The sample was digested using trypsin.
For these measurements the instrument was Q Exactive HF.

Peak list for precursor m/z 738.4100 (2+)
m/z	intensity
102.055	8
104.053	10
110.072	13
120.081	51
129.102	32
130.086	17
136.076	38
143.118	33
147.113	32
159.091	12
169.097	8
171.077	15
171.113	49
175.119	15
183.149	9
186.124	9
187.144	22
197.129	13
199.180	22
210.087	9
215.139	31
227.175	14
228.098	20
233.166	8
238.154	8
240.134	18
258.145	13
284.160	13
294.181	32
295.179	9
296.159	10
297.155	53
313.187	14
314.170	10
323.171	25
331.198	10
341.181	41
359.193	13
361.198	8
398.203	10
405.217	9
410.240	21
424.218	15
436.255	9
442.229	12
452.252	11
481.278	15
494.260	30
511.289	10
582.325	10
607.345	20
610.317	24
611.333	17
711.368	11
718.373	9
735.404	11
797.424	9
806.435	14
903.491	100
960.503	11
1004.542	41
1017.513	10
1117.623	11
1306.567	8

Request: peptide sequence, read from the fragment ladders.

Precursor neutral mass is 1474.805 Da (m/z 738.4100, charge state 2+).

Starting from water plus a proton (19.018), the y series reads from the C-terminus:
y1 147.113: +128.095 = K
y2 294.181: +147.068 = F
y4 494.260: +200.079 = maybe A + E; order not shown
y5 607.345: +113.085 = L/I
y6 735.404: +128.059 = Q
y7 806.435: +71.031 = A
y8 903.491: +97.056 = P
y9 1004.542: +101.051 = T
y10 1117.623: +113.081 = L/I
Remainder from the last y ion to MH+: 358.19 = residues left unassigned

Here is the b series, read from the N-terminus and starting from a proton (1.007):
b2 171.113: +170.106 = maybe A + V, or G + L/I; order not shown
b3 258.145: +87.032 = S
b4 359.193: +101.048 = T

Partial sequence: {170.106}STLTPAQL{200.079}FK. L is written for L/I.

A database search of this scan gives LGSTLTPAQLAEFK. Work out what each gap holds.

170.106 Da is LG, whose residues add up to 170.106.
200.079 Da is AE, whose residues add up to 200.080.
Whole peptide: calculated 1474.803 Da, measured 1474.805.

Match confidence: 0.99
Labelled peaks: immonium E = 102.055 | immonium F = 120.081 | y1-H2O = 129.102 | y1-NH3 = 130.086 | a2 = 143.118 | y1 = 147.113 | PA internal = 169.097 | b2 = 171.113 | TL-CO internal = 187.144 | TL-H2O internal = 197.129 | TL internal = 215.139 | b3-H2O = 240.134 | b3 = 258.145 | y2 = 294.181 | LAE-H2O internal = 296.159 | PAQ internal = 297.155 | AQL internal = 313.187 | LAE internal = 314.170 | a4 = 331.198 | b4-H2O = 341.181 | b4 = 359.193 | TPAQ internal = 398.203 | y3-H2O = 405.217 | PAQL internal = 410.240 | QLAE internal = 442.229 | y8^2 = 452.252 | PAQLA internal = 481.278 | y4 = 494.260 | y5 = 607.345 | PAQLAE internal = 610.317 | y6-NH3 = 718.373 | y6 = 735.404 | y7 = 806.435 | y8 = 903.491 | y9 = 1004.542 | y10 = 1117.623